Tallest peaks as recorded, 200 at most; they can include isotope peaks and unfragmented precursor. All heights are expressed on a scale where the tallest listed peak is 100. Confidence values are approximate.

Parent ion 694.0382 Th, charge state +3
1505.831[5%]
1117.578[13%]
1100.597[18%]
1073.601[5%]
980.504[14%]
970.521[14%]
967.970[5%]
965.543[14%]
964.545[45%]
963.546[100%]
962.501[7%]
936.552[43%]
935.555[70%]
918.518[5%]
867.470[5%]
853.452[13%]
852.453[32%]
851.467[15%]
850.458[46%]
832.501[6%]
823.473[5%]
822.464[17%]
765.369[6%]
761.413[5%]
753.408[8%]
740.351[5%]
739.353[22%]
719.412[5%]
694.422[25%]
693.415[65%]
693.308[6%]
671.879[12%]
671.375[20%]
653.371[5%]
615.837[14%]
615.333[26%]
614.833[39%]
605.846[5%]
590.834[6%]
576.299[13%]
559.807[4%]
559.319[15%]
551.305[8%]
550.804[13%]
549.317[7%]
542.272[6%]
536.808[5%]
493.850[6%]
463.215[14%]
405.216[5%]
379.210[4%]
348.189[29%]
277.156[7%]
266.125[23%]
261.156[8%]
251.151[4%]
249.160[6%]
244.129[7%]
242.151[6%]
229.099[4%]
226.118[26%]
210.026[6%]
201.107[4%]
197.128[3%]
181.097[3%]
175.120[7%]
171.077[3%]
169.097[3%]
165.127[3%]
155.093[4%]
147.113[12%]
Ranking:
1) MPPRVPTAIHQLYLDSNK (0.99)
Modified residues: none
Formula: C93H150N26O26S
Calculated monoisotopic mass: 2079.0935 Da
Mass error: -0.4 ppm
Species: Homo sapiens
Measured neutral mass: 2079.093 Da
Fragment annotation: 963.55 b9; 935.56 a9; 850.46 b8; 964.55 b9 isotope; 936.55 a9 isotope; 614.83 b11^2; 852.45 y7; 348.19 y3; 615.33 b11^2 isotope; 266.13 int(HQ); 739.35 y6; 671.38 b12^2; 1100.60 b10; 822.46 a8; 851.47 b8 isotope; 463.22 y4; 965.54 b9 2nd isotope; 615.84 b11^2 2nd isotope; 980.50 y8; 1117.58 y9; 550.80 b10^2; 853.45 y7 isotope; 576.30 y5; 147.11 y1; 671.88 b12^2 isotope; 261.16 y2; 551.31 b10^2 isotope; 277.16 int(LY); 962.50 y8-H2O; 244.13 y2-NH3; 249.16 int(LY-CO); 242.15 int(QL); 542.27 int(HQLY); 823.47 a8 isotope; 405.22 int(QLY); 761.41 b7-H2O; 740.35 y6 isotope; 229.10 b2; 201.11 a2; 379.21 int(IHQ); 251.15 int(IH); 197.13 int(VP)

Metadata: Organism of origin: Homo sapiens. Experimental condition: material: cartilage; clinical group: osteoarthritis. Enzymatic digestion was performed using trypsin. Measured on Q Exactive (HCD).